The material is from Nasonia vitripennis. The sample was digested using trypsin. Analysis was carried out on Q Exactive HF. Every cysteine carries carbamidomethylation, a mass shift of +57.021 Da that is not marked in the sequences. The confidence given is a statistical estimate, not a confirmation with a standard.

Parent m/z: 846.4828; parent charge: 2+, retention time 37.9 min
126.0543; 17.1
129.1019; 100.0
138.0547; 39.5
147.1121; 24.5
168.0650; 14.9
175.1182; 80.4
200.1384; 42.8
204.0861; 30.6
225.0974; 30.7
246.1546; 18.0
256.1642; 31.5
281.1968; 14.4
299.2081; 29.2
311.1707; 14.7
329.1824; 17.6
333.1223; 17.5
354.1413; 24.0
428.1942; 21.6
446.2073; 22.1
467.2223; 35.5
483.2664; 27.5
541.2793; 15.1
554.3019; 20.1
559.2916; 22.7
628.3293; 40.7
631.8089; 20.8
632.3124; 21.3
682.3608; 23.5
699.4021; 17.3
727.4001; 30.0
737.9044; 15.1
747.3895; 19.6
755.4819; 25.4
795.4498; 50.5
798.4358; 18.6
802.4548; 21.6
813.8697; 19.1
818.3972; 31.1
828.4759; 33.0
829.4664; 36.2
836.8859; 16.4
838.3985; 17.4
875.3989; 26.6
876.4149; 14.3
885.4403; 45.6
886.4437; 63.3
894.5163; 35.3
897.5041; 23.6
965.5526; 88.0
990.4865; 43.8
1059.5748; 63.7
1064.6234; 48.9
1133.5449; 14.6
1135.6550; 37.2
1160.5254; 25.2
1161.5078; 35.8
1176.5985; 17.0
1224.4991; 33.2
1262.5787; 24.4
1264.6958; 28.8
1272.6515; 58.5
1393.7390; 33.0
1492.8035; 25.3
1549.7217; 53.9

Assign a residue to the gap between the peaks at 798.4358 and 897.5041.
Delta = 99.0683; match: valine (V) (residue mass 99.0684).

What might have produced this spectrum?
1) AKVEEAVAVLQAHQAK	good

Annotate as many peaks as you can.
y1-H2O at 129.1019 | y1 at 147.1121 | b2 at 200.1384 | b3-H2O at 281.1968 | b3 at 299.2081 | y3-NH3 at 329.1824 | y4 at 483.2664 | y5 at 554.3019 | b6 at 628.3293 | y6 at 682.3608 | a7 at 699.4021 | b7 at 727.4001 | b14++ at 737.9044 | y7 at 795.4498 | b8 at 798.4358 | y8 at 894.5163 | b9 at 897.5041 | y9 at 965.5526 | y10 at 1064.6234 | y11 at 1135.6550 | y12 at 1264.6958 | y13 at 1393.7390 | y14 at 1492.8035

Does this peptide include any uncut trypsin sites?
1 altogether: after K2.

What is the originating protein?
Polyadenylate-binding protein (100113726, A0A7M7J6Q0), residues 606 to 621.

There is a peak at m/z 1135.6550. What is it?
The signal at m/z 1135.6550 corresponds to y11, namely the last 11 residues (AVAVLQAHQAK), charge 1+.

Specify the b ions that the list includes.
b2, b3, b6, b7, b8, b9 and b14.